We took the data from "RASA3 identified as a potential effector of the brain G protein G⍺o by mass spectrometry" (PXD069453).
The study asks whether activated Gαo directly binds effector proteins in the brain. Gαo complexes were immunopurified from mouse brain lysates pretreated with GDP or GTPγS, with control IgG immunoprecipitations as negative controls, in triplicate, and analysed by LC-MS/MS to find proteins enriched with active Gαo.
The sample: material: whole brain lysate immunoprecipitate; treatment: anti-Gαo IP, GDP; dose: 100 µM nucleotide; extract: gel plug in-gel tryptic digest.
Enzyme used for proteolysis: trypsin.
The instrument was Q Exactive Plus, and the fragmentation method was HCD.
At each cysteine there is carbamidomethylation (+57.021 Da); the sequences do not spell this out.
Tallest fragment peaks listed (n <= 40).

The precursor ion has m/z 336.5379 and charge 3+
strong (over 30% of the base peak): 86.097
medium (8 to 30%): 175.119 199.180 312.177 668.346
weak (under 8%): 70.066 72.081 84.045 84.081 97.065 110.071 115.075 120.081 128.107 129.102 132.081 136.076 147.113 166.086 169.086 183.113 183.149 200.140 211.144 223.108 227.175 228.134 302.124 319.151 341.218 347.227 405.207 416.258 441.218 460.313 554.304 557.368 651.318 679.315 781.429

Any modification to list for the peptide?
Negative.

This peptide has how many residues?
8 residues in total.

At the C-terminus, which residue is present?
Arginine, symbol R.

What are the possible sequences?
* ILLNIEHR [0.99]

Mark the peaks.
imm. E-H2O 84.05
imm. L/I 86.10
imm. H 110.07
y1 175.12
a2 199.18
internal LN-CO 200.14
b2 227.18
internal LN 228.13
y2 312.18
internal LLN 341.22
y3 441.22
y4 554.30
y5-NH3 651.32
y5 668.35
y6 781.43

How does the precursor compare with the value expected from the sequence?
Compared with the calculated m/z (336.5381), the error amounts to -0.5 ppm.

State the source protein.
Serine/threonine-protein kinase mTOR (Mtor, Q9JLN9), residues 2259 to 2266.